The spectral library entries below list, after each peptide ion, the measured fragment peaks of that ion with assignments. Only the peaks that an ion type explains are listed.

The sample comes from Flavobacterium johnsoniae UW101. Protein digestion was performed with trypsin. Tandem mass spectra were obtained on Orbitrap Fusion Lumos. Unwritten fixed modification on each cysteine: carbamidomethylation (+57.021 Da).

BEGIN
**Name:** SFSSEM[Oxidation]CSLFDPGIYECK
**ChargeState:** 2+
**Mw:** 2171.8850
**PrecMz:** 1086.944
ProductMz  relative abundance  Ion
207.11  16.2  a2
213.09  1.7  DP internal
217.08  1.6  SE internal
235.11  9.1  b2
259.07  3.3  EM[Oxidation]-18 internal
265.12  1.8  YE-28 internal
268.16  8.6  PGI internal
270.11  2.6  DPG internal
277.08  4.5  EM[Oxidation] internal
289.13  3.9  y2-18
290.12  2.6  y2-17
293.11  4.7  YE internal
304.13  3.8  b3-18
307.14  31.7  y2
308.07  6.1  M[Oxidation]C internal
322.14  3.2  b3
346.10  3.6  SEM[Oxidation]-18 internal
361.15  2.2  CSL internal
364.12  3.2  SEM[Oxidation] internal
377.09  2.2  M[Oxidation]CS-18 internal
383.19  1.7  DPGI internal
391.16  2.4  b4-18
395.10  2.5  M[Oxidation]CS internal
418.17  13.8  y3-18
431.23  4.8  PGIY internal
436.18  10.8  y3
451.15  3.6  SSEM[Oxidation] internal
453.14  6.0  YEC internal
520.20  2.4  b5-18
560.27  10.5  PGIYE internal
599.25  33.2  y4
667.24  2.2  b6-18
712.33  5.3  y5
720.30  4.0  PGIYEC internal
769.35  6.5  y6
848.39  6.5  y7-18
866.40  100.0  y7
981.43  8.7  y8
1128.49  7.4  y9
1241.58  3.2  y10
1328.61  3.7  y11
1488.64  1.9  y12
END
How sure: firm, 99%

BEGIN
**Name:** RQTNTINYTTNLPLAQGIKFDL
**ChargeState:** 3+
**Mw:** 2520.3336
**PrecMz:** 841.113
ProductMz  relative abundance  Ion
183.15  30.5  LP-28 internal
211.14  24.5  LP internal
215.14  14.6  TI internal
216.10  8.5  TN internal
228.13  11.4  IN internal
250.12  11.9  NY-28 internal
257.12  11.3  AQG internal
263.10  9.6  FD internal
278.11  9.6  NY internal
282.18  20.6  PLA internal
299.17  11.4  QGI internal
370.21  11.3  LAQG internal
410.24  18.8  PLAQ internal
446.27  9.5  GIKF internal
467.26  20.8  PLAQG internal
496.25  15.7  b8^2
500.25  10.9  b4
522.29  49.6  y4
546.77  10.4  b9^2
551.32  11.4  y10^2
580.34  22.1  PLAQGI internal
588.29  19.7  b10-18^2
601.30  46.6  b5
686.39  21.7  a6
692.39  22.6  y6
710.86  17.9  b12^2
711.36  23.4  b12^2 13C
714.38  55.2  b6
800.44  7.9  a7
802.44  8.3  y7-18
803.43  14.4  y7-17
828.43  100.0  b7
891.49  34.1  y8
963.49  29.5  a8
991.49  52.2  b8
1074.53  10.7  b9-18
1083.61  9.1  y10-18
1092.53  23.9  b9
1101.62  93.7  y10
1175.57  9.3  b10-18
1193.58  10.2  b10
1307.62  53.8  b11
1392.71  51.4  a12
1403.68  8.1  b12-17
1420.71  30.0  b12
END
How sure: firm, 99%

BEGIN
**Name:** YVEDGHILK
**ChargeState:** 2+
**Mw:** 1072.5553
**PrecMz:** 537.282
ProductMz  relative abundance  Ion
110.07  1.9  imm H
129.10  9.4  y1-18
130.09  4.4  y1-17
136.07  83.3  imm Y
147.11  9.3  y1
195.09  1.7  GH internal
201.12  2.6  VE-28 internal
229.12  1.6  VE internal
235.14  100.0  a2
251.15  1.4  HI internal
260.20  4.9  y2
263.14  15.3  b2
308.17  4.5  GHI internal
310.11  4.7  DGH internal
373.28  4.5  y3
397.21  3.0  y7-18^2
421.25  1.8  GHIL internal
423.20  5.3  DGHI internal
439.16  17.6  EDGH internal
455.75  2.5  y8^2
510.34  2.5  y4
567.36  14.8  y5
673.29  2.5  a6
682.38  16.1  y6
701.28  4.4  b6
793.42  17.7  y7-18
811.43  70.1  y7
814.37  3.0  b7
910.49  18.6  y8
END
How sure: firm, 99%

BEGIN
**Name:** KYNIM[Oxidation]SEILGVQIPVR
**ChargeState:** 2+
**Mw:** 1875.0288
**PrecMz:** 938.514
ProductMz  relative abundance  Ion
175.12  27.9  y1
274.15  21.4  b2-18
292.16  16.5  b2
354.21  32.7  y3-17
371.24  40.8  y3
388.19  13.0  b3-18
389.18  29.8  b3-17
398.24  12.8  LGVQ internal
484.32  12.5  y4
612.38  19.1  y5
768.47  52.9  y7
881.55  38.0  y8
882.56  42.0  y8 13C
994.64  41.6  y9
1123.68  23.3  y10
1210.71  56.9  y11
1211.71  77.4  y11 13C
1293.74  92.6  y12-64
1294.75  100.0  y12-64 13C
END
How sure: firm, 99%

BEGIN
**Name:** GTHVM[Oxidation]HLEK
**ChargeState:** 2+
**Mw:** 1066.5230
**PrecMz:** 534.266
ProductMz  relative abundance  Ion
110.07  55.1  imm H
129.10  64.7  y1-18
130.09  44.2  y1-17
131.08  12.9  a2
147.11  57.2  y1
159.08  9.4  b2
209.14  12.6  HV-28 internal
237.13  11.1  HV internal
251.15  13.0  HL internal
258.14  63.1  y2-18
276.15  44.6  y2
278.12  21.4  b3-18
296.13  93.9  b3
340.15  19.7  b6^2
367.21  32.3  a4
389.24  33.2  y3
395.20  39.9  b4
398.18  10.7  M[Oxidation]HL internal
423.23  75.4  y7-64^2
446.23  11.2  y7-18^2
455.23  80.6  y7^2
461.21  9.8  b8^2
461.72  10.1  b8^2 13C
502.27  100.0  p-64^2
505.76  15.6  y8^2
525.26  38.4  p-18^2
526.30  22.2  y4
542.24  16.4  b5
609.33  63.5  y5-64
615.30  26.0  b6-64
651.30  12.4  a6
673.33  58.6  y5
679.29  52.9  b6
708.40  60.4  y6-64
728.38  23.7  b7-64
764.38  10.7  a7
772.40  64.2  y6
792.38  24.7  b7
845.46  16.1  y7-64
857.42  29.9  b8-64
921.42  24.9  b8
END
How sure: firm, 99%